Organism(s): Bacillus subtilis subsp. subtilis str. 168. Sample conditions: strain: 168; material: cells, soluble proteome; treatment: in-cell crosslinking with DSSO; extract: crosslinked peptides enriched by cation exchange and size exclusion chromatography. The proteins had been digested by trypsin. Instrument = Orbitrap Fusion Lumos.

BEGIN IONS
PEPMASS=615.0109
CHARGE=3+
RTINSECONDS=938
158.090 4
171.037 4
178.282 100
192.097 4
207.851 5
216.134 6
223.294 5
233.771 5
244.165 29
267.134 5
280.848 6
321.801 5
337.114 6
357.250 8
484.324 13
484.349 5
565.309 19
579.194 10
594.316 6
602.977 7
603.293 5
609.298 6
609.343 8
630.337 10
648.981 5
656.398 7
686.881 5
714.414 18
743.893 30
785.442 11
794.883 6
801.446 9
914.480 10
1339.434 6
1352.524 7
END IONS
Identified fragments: 216.134 (internal-SK), 244.165 (y2), 357.250 (y3), 484.324 (b4), 565.309 (y10^2+), 594.316 (b10^2+), 656.398 (y6), 714.414 (b6), 743.893 (b13^2+), 785.442 (y7), 801.446 (b7), 914.480 (y8)
Putative peptide: RTLLTESKEEAIDLPK [0.99]
PTMs: none; Share of listed intensity explained: 42%; Bond coverage: 8 of 15; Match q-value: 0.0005; Precursor neutral mass: 1842.011 Da; Residues the ladder does not order: R1-L4, T5-E6, A11-D13, P15-K16